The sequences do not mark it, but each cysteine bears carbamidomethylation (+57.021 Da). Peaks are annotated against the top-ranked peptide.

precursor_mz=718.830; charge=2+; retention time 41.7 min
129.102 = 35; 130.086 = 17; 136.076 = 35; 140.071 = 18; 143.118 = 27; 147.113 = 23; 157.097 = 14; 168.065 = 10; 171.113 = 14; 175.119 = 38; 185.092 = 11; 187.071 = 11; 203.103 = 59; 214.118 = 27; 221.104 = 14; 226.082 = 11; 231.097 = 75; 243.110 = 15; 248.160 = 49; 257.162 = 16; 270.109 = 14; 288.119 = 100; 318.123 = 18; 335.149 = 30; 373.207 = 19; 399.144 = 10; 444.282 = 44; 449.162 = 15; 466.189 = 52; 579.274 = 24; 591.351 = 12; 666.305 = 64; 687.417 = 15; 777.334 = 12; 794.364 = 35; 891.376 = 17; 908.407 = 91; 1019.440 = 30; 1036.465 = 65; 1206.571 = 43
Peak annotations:
175.119: y1
335.149: y2
466.189: y3
579.274: y4
666.305: y5
794.364: y6
908.407: y7
1036.465: y8
1206.571: y10
231.097: b2
288.119: b3
318.123: y2-NH3
449.162: y3-NH3
777.334: y6-NH3
891.376: y7-NH3
1019.440: y8-NH3
270.109: b3-H2O
203.103: a2
143.118: internal GL-CO
171.113: internal GL
187.071: internal EG
243.110: internal QN
Candidate sequences:
1) TEGLQNQSIMCR, probability 0.90
Modifications: only the fixed ones; Elemental formula: C56H97N19O21S2; Theoretical neutral mass: 1435.6548 Da; Matched intensity: 69%; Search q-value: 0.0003; From protein: prolyl oligopeptidase (TDE_1195, Q73NF8); Protein's organism: Treponema denticola; Precursor neutral mass: 1435.645 Da; Order taken from the database: T1-E2

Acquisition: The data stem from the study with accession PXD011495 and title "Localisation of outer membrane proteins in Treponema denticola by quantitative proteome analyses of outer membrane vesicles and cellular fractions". The biological material was derived from Treponema denticola ATCC 35405. Recorded for this sample: strain: ATCC 35405. Digestion of the proteins employed trypsin. Acquisition was done on Q Exactive.